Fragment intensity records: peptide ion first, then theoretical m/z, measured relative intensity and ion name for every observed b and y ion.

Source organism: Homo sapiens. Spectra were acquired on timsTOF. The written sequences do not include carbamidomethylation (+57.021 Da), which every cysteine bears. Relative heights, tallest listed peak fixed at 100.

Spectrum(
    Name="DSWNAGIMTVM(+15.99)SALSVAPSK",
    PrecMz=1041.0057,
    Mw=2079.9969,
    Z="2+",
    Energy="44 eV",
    mz=np.array([331.1976,402.2347,501.3031,503.1885,574.2256,631.2471,1006.5237,1075.4877,1105.5922,1450.7644,1507.7859]),
    intensity=np.array([86,52,100,82,80,38,76,37,90,63,46]),
    ann=["y3","y4","y5","b4","b5","b6","y10","b10","y11","y14","y15"]
)

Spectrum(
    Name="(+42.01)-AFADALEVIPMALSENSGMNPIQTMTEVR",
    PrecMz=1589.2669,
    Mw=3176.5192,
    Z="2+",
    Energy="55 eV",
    mz=np.array([274.1874,403.2299,504.2776,635.3181,736.3658,760.3512,859.4196,864.4244,972.5037,1074.5612,1188.6041,1271.6340,1384.7181]),
    intensity=np.array([61,59,47,43,97,24,100,31,64,77,30,62,53]),
    ann=["y2","y3","y4","y5","y6","b7","b8","y7","b9","y9","y10","b12","b13"]
)

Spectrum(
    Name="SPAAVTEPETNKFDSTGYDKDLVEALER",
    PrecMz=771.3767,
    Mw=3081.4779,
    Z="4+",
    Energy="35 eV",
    mz=np.array([256.1292,327.1663,426.2347,527.2824,613.3066,617.3253,656.3250,675.8486,716.3937,798.3992,829.4778,855.9127,948.4365,993.4944,1005.9500,1072.5997,1214.0874,1449.7039]),
    intensity=np.array([100,98,93,71,93,51,85,79,26,41,31,47,47,82,30,58,62,32]),
    ann=["b3","b4","b5","b6","b12++","y5","b7","y11++","y6","y14++","y7","y15++","b18++","y17++","b19++","y9","y21++","y26++"]
)

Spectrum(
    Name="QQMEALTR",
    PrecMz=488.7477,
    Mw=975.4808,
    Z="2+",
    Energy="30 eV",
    mz=np.array([257.1244,276.1666,389.2507,460.2878,588.2446,589.3304,701.3287,720.3709,802.3763,848.4294]),
    intensity=np.array([15,24,20,44,8,100,33,94,7,17]),
    ann=["b2","y2","y3","y4","b5","y5","b6","y6","b7","y7"]
)

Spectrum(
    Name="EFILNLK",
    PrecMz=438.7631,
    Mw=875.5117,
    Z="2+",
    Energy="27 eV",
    mz=np.array([260.1969,374.2398,390.2024,487.3239,600.4079,747.4763]),
    intensity=np.array([67,100,27,72,46,45]),
    ann=["y2","y3","b3","y4","y5","y6"]
)

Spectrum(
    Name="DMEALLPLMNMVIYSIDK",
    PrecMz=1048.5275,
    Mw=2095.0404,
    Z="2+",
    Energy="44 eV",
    mz=np.array([247.0747,262.1397,375.2238,376.1173,447.1544,462.2558,560.2385,625.3192,673.3225,738.4033,770.3753,837.4716,883.4594,968.5121,1014.4999,1082.5551,1128.5427,1213.5956,1259.5833,1326.6796,1358.6517,1423.7324,1536.8164,1634.7991,1649.9005]),
    intensity=np.array([3,6,6,26,63,11,100,9,71,14,3,4,6,4,5,4,2,2,3,3,2,34,6,3,2]),
    ann=["b2","y2","y3","b3","b4","y4","b5","y5","b6","y6","b7","y7","b8","y8","b9","y9","b10","y10","b11","y11","b12","y12","y13","b14","y14"]
)

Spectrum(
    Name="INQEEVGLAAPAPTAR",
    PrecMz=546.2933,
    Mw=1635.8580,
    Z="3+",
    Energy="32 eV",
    mz=np.array([306.6768,347.2037,356.1928,444.2565,485.2354,515.2936,612.3464,614.2780,683.3835,713.3464,754.4206,770.3679,867.5047,883.4520,924.5261,954.4891,1023.5945,1152.6372]),
    intensity=np.array([20,12,9,43,5,33,100,13,44,19,10,10,5,16,15,7,12,8]),
    ann=["y6++","y3","b3","y4","b4","y5","y6","b5","y7","b6","y8","b7","y9","b8","y10","b9","y11","y12"]
)

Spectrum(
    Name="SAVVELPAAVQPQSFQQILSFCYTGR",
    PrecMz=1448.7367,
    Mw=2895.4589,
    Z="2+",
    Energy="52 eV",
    mz=np.array([486.2558,496.2514,599.3399,656.2820,838.4669,937.5353,1003.4666,1065.5939]),
    intensity=np.array([43,29,23,80,44,52,100,65]),
    ann=["b5","y4","b6","y5","b9","b10","y8","b11"]
)

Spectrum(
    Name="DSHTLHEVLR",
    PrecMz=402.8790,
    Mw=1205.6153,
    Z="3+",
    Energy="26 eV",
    mz=np.array([288.2030,327.1901,340.1252,383.7321,387.2714,434.2560,441.1729,516.3140,554.2569,653.3729,766.4570,867.5047]),
    intensity=np.array([71,50,46,76,28,32,32,100,33,37,36,31]),
    ann=["y2","y5++","b3","y6++","y3","y7++","b4","y4","b5","y5","y6","y7"]
)

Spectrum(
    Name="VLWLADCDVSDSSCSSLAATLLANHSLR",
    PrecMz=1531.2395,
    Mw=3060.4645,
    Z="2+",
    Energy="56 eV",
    mz=np.array([375.2350,626.3369,698.3872,973.4448,1024.5898,1072.5132,1095.6270,1274.5721,1361.6042]),
    intensity=np.array([100,69,55,86,73,40,67,35,62]),
    ann=["y3","y5","b6","b8","y9","b9","y10","b11","b12"]
)